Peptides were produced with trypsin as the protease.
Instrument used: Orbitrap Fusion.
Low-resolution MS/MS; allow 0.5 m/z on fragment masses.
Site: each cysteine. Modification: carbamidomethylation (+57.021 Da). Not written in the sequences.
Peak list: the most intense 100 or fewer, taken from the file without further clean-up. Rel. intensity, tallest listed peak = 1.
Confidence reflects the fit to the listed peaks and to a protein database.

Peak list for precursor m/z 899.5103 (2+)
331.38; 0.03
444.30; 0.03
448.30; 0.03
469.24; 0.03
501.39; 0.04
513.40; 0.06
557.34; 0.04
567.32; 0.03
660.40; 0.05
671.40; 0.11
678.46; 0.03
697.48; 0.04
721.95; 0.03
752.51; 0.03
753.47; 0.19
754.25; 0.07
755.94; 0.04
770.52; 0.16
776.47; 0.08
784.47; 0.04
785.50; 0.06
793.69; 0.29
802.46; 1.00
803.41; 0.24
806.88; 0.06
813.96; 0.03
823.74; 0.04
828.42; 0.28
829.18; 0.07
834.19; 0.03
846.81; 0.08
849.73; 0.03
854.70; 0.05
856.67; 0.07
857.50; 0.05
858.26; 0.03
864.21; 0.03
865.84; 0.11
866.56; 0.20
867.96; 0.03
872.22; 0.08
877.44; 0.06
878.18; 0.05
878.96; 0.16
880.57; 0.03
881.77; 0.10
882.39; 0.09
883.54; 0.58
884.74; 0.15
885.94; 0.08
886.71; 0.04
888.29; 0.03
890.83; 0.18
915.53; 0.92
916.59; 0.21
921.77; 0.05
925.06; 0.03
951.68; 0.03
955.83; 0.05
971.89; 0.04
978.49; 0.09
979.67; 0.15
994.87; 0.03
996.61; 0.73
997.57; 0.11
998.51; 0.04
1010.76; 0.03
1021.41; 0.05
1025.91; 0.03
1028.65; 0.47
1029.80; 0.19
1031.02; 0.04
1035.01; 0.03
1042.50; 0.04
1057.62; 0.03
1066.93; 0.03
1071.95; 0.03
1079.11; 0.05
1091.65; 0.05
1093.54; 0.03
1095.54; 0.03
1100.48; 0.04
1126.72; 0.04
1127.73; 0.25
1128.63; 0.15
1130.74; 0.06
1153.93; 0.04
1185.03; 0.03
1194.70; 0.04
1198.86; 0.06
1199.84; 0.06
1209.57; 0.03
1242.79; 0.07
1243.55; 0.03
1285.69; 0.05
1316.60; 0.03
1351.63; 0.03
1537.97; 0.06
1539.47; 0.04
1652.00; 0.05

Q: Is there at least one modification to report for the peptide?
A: No modifications to list.

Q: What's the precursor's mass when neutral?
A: 1797.006 Da, found by subtracting 1.00728 from the m/z and multiplying the difference by 2.

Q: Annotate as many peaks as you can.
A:
m/z 448.30: y4
m/z 802.46: y8
m/z 915.53: y9
m/z 1028.65: y10
m/z 1127.73: y11
m/z 1198.86: y12
m/z 1285.69: y13
m/z 793.69: y15^2
m/z 513.40: b4
m/z 671.40: b6
m/z 770.52: b7
m/z 883.54: b8
m/z 996.61: b9
m/z 1652.00: b16
m/z 752.51: b7-H2O
m/z 753.47: b7-NH3
m/z 866.56: b8-NH3
m/z 978.49: b9-H2O
m/z 979.67: b9-NH3
m/z 890.83: precursor-H2O^2
m/z 803.41: y8 iso1
m/z 916.59: y9 iso1
m/z 997.57: b9 iso1
m/z 1029.80: y10 iso1
m/z 1128.63: y11 iso1

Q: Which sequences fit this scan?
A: LVWNSAVILPGLSETAK - 0.99

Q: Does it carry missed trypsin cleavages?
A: The peptide contains none.

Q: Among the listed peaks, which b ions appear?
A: b4, b6, b7, b8, b9 and b16.

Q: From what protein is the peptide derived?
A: Penicillin-binding transpeptidase domain-containing protein (PTZ04_09325, A0ABT5UNK9), residues 136 to 152 (not unique: other genes encoding it, 2).

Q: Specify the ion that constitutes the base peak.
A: The peak at m/z 802.46 comes from y8, that is, the last 8 residues (PGLSETAK), charge 1+.